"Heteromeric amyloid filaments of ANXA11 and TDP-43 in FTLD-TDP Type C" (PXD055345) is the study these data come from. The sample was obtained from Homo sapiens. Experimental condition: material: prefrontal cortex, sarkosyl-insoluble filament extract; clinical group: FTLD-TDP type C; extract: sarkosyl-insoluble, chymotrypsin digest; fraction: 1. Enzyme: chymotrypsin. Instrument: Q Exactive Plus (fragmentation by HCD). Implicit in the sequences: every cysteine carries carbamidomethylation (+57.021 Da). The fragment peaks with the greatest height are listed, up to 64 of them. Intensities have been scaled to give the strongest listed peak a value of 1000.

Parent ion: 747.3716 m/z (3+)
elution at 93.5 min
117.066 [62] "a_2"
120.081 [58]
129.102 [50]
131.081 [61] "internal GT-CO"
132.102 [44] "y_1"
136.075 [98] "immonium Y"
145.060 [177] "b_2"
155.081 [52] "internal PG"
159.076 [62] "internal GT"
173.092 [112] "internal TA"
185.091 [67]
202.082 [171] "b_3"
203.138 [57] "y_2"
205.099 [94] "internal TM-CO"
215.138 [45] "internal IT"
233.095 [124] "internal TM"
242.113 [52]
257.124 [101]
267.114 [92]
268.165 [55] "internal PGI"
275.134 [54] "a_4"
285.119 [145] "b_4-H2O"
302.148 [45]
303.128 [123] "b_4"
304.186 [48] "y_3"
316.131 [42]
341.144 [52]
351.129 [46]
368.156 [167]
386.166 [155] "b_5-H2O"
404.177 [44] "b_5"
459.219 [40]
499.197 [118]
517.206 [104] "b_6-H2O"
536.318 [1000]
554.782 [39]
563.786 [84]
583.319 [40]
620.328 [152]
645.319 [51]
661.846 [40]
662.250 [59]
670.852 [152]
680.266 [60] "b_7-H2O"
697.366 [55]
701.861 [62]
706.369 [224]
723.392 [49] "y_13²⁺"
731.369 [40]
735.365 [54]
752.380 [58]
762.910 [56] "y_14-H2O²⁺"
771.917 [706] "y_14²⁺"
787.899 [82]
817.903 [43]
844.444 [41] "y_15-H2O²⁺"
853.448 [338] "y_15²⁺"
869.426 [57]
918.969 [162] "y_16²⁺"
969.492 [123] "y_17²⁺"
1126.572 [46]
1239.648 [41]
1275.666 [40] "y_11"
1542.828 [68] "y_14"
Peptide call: SGGTTMYPGIADRMQKEITAL (confidence 99%)
Modifications: none
Chemical formula: C95H158N26O32S2
Calculated monoisotopic mass: 2239.0977 Da
Mass error: -2.1 ppm
Matched intensity: 52%
Order taken from the database: S1-G2, G9-I10, A11-I18